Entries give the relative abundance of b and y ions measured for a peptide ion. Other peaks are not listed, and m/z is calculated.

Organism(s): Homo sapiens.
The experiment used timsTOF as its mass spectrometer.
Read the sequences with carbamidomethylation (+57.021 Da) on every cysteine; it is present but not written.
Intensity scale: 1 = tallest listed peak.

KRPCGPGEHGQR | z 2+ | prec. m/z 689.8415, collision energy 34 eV
497.258 : 0.92 y4
626.300 : 1.00 y5
837.396 : 0.32 y8
1019.484 : 0.25 b9
1094.480 : 0.25 y10

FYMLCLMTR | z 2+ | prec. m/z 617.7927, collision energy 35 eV
311.139 : 0.45 b2
407.207 : 0.54 y3
520.291 : 0.27 y4
555.264 : 0.33 b4
680.322 : 0.54 y5
793.406 : 1.00 y6
924.446 : 0.46 y7
1087.510 : 0.19 y8

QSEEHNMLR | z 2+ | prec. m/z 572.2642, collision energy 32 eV
288.203 : 0.37 y2
345.140 : 0.29 b3
419.243 : 0.10 y3
474.183 : 0.12 b4
533.286 : 1.00 y4
611.242 : 0.22 b5
670.345 : 0.41 y5
799.388 : 0.59 y6
928.431 : 0.18 y7
1015.463 : 0.57 y8

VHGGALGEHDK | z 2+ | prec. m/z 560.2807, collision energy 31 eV
399.199 : 1.00 y3
528.241 : 0.47 y4
585.263 : 0.96 y5
592.320 : 0.75 b7
698.347 : 0.29 y6
721.363 : 0.53 b8
883.427 : 0.72 y9
973.449 : 0.20 b10

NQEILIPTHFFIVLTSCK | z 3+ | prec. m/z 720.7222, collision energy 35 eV
307.143 : 0.43 y2
372.151 : 0.87 b3
394.175 : 0.67 y3
485.235 : 0.53 b4
598.320 : 0.68 b5
608.307 : 0.28 y5
707.376 : 0.71 y6
725.382 : 1.00 y12^2
781.924 : 1.00 y13^2
820.460 : 0.59 y7
838.466 : 0.82 y14^2
895.008 : 1.00 y15^2
967.528 : 0.09 y8
1449.756 : 0.09 y12

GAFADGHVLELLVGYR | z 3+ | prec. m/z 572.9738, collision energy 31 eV
276.134 : 0.25 b3
338.182 : 0.29 y2
395.204 : 0.45 y3
462.198 : 0.33 b5
494.272 : 0.53 y4
599.851 : 0.53 y10^2
607.356 : 0.77 y5
656.279 : 0.10 b7
685.875 : 0.52 y12^2
720.440 : 1.00 y6
721.394 : 0.36 y13^2
755.347 : 0.14 b8
794.928 : 0.41 y14^2
849.483 : 0.17 y7
962.567 : 0.89 y8
997.474 : 0.30 b10
1061.635 : 0.36 y9
1110.558 : 0.33 b11

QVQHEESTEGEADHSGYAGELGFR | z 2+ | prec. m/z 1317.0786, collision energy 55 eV
492.293 : 1.00 y4
493.252 : 0.51 b4
622.294 : 0.69 b5
1193.570 : 0.14 y11
1308.597 : 0.81 y12

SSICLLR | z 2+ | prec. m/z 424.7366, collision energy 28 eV
288.203 : 0.42 y2
401.287 : 0.14 y3
448.186 : 0.49 b4
561.318 : 0.59 y4
674.354 : 0.62 b6
674.402 : 1.00 y5
761.434 : 0.26 y6